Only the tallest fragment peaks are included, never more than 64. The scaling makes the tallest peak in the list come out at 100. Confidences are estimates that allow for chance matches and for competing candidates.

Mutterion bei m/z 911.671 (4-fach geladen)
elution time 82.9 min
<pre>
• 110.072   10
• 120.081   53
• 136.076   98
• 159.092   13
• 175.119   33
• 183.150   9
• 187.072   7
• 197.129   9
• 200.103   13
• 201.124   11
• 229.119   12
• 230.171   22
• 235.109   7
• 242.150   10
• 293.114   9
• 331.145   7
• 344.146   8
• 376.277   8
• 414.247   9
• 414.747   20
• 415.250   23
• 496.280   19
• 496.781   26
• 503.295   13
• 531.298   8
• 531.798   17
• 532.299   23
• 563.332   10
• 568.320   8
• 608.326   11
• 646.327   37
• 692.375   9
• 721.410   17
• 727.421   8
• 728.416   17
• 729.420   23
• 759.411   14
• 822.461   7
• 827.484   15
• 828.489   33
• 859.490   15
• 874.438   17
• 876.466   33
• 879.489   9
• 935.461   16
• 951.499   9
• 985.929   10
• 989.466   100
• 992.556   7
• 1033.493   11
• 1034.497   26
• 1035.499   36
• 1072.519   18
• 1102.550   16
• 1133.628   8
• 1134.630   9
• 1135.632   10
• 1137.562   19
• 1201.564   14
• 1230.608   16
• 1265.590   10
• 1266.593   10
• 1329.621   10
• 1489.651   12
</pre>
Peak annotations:
175.119: y1 +R
563.332: y4 +LFQ
692.375: y5 +E
935.461: y7 +NE
1072.519: y8 +H
1201.564: y9 +E
1329.621: y10 +Q
1489.651: y11 +C[+57.0215]
985.929: y15 2+
646.327: b4
759.411: b5 +L
874.438: b6 +D
989.466: b7 +D
1102.550: b8 +L
1230.608: b9 +Q
187.072: GE internal
200.103: AQ internal
201.124: LD-CO internal
229.119: LD internal
242.150: LQ internal
331.145: QMA internal
344.146: LDD internal
110.072: H immonium
120.081: F immonium
136.076: Y immonium
230.171: cleaved tag
Best hit: [+229.1629]-ETGELDDLQMAQIFGNYC[+57.0215]QEHNEELFQR
Reliability: near certain, 99%
Modified residues: a TMT 6/10/11-plex tag on the N-terminus and carbamidomethylation on C18; Calculated mass: 3642.6558 Da; Backbone bonds with an ion: 15 of 27; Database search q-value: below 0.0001; Organism: Drosophila melanogaster; Order not shown by the fragments: E1-E4, M10-I13, F14-Y17, N22-E23, L25-Q27

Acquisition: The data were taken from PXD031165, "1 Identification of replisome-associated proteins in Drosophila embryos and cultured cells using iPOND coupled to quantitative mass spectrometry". Material from Drosophila melanogaster was analysed. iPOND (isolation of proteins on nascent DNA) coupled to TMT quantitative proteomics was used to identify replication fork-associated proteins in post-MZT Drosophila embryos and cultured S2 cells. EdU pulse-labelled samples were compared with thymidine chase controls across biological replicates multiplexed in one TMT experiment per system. Recorded for this sample: extract: iPOND streptavidin pull-down of EdU-labelled nascent chromatin; multiplexed conditions: EdU pulse and thymidine chase replicates. enzyme=trypsin. These are HCD spectra.